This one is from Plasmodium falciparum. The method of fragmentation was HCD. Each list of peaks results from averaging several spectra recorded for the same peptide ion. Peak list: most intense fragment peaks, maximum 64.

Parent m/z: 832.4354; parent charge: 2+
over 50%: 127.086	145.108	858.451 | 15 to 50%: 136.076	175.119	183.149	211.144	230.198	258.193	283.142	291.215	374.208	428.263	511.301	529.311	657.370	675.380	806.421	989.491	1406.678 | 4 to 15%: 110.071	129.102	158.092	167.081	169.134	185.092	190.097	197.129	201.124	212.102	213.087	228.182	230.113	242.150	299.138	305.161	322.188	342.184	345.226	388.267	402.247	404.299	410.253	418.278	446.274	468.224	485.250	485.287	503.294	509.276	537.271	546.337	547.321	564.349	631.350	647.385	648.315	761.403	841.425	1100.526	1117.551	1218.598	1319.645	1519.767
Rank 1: (itraq4)-ISTTQMPLYYFR
Confidence: 0.99
PTMs: an iTRAQ 4-plex tag on the N-terminus
Assigned peaks:
* 136.076 = immonium Y
* 145.108 = whole tag
* 158.092 = y1-NH3
* 175.119 = y1
* 183.149 = int. PL-CO
* 211.144 = int. PL
* 212.102 = int. TQ-H2O
* 230.113 = int. TQ
* 230.198 = a1
* 258.193 = b1
* 305.161 = y2-NH3
* 322.188 = y2
* 342.184 = int. MPL
* 345.226 = b2
* 374.208 = int. PLY
* 418.278 = a3
* 428.263 = b3-H2O
* 446.274 = b3
* 468.224 = y3-NH3
* 485.250 = y3
* 529.311 = b4-H2O
* 537.271 = int. PLYY
* 547.321 = b4
* 647.385 = a5
* 648.315 = y4
* 657.370 = b5-H2O
* 675.380 = b5
* 761.403 = y5
* 806.421 = b6
* 841.425 = y6-NH3
* 858.451 = y6
* 989.491 = y7
* 1100.526 = y8-NH3
* 1117.551 = y8
* 1218.598 = y9
* 1319.645 = y10
* 1406.678 = y11